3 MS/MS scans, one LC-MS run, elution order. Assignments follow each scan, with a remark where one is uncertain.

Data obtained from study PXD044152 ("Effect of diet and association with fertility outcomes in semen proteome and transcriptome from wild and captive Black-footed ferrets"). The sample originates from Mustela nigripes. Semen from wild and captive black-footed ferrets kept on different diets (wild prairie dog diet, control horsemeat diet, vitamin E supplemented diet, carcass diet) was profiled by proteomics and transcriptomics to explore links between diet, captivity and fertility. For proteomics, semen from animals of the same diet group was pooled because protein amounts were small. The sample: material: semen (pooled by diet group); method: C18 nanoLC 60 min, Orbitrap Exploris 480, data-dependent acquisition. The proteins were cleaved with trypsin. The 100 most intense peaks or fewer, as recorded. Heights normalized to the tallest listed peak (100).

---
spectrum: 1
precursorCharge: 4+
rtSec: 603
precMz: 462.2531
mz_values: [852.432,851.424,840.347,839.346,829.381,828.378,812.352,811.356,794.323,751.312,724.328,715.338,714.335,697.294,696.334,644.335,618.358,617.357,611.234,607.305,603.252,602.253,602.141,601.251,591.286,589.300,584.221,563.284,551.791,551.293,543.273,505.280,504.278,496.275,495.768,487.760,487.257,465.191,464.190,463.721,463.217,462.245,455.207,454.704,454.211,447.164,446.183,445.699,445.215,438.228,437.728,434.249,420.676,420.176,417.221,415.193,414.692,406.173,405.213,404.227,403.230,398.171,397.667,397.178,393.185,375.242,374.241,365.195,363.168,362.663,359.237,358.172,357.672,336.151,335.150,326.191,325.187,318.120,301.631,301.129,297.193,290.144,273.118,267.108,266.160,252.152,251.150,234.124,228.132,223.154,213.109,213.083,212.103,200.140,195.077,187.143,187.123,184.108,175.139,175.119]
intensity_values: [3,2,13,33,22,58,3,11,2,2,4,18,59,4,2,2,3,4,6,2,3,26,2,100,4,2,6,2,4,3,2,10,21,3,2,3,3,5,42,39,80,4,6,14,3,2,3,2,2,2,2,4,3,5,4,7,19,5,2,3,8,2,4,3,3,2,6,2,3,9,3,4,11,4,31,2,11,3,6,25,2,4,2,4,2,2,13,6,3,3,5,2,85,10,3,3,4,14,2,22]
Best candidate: IHHKKN[Deamidated]DVQQLTLDR [80%]; alternatively IHHKKNDVQ[Deamidated]QLTLDR [5%]
Marked peaks (first sequence): 175.119 = y1; 223.154 = a2; 251.150 = b2; 252.152 = b2 13C; 273.118 = y2-NH3; 290.144 = y2; 403.230 = y3; 437.728 = b7(2+); 438.228 = b7(2+) 13C; 487.257 = b8(2+); 487.760 = b8(2+) 13C; 504.278 = y4; 505.280 = y4 13C; 551.293 = b9(2+); 617.357 = y5

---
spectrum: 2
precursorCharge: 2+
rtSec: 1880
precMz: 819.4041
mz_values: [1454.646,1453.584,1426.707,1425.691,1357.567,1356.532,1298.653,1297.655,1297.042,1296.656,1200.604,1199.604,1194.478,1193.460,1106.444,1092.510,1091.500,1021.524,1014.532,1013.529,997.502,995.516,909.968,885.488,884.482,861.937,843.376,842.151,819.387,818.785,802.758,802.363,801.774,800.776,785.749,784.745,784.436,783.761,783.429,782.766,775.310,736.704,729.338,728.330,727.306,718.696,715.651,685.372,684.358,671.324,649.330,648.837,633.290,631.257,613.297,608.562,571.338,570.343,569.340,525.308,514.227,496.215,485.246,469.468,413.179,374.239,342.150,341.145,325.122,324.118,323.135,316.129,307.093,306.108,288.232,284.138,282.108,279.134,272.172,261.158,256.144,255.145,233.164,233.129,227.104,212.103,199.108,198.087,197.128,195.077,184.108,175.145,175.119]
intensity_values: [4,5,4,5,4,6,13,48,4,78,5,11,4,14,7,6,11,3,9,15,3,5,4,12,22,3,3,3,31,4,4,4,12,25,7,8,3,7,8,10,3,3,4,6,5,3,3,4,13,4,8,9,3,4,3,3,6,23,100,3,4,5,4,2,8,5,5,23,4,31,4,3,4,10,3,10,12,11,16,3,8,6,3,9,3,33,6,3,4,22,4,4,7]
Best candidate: NPEPWETVDPTVPR selected as M+1 [99%]
Marked peaks: 175.119 = y1; 184.108 = a2; 195.077 = b2-NH3; 197.128 = internal VP; 199.108 = internal PT; 212.103 = b2; 227.104 = internal PE; 255.145 = y2-NH3; 256.144 = internal PW-CO; 272.172 = y2; 284.138 = internal PW; 316.129 = internal WE; 323.135 = b3-H2O; 324.118 = b3-NH3; 325.122 = b3-NH3 13C; 341.145 = b3; 342.150 = b3 13C; 413.179 = internal EPW; 514.227 = internal PWET; 569.340 = y5; 570.343 = y5 13C; 613.297 = internal PWETV; 648.837 = y11(2+); 783.429 = y7; 784.436 = y7 13C; 884.482 = y8; 885.488 = y8 13C; 995.516 = y9-H2O; 1013.529 = y9; 1014.532 = y9 13C; 1199.604 = y10; 1200.604 = y10 13C; 1296.656 = y11; 1297.655 = y11 13C; 1298.653 = y11 13C2; 1425.691 = y12; 1426.707 = y12 13C

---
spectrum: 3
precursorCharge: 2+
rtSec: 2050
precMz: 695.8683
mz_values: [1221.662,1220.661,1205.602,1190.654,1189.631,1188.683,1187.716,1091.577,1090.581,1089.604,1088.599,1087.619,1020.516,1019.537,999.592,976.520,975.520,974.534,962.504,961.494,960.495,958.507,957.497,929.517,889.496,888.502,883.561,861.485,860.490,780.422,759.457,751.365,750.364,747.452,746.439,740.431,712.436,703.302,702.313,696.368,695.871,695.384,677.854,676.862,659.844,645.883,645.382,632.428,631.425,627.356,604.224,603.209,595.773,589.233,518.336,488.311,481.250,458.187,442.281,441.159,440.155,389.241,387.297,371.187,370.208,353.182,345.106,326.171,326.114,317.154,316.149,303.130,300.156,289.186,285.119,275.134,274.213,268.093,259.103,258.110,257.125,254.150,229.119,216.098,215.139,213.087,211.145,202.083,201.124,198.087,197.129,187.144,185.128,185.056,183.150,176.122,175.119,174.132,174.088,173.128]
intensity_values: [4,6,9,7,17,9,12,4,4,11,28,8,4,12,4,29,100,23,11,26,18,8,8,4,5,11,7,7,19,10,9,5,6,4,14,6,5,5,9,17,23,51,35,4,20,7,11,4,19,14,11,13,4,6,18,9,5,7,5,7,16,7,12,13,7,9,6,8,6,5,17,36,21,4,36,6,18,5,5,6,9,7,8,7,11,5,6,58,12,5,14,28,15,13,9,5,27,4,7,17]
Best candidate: ALDAMETAVVLEK selected as M+1 [90%]
Marked peaks: 185.128 = b2; 300.156 = b3; 353.182 = b4-H2O; 371.187 = b4; 389.241 = y3; 488.311 = y4; 659.844 = y12(2+); 759.457 = y7; 888.502 = y8; 1019.537 = y9; 1090.581 = y10; 1091.577 = y10 13C; 1205.602 = y11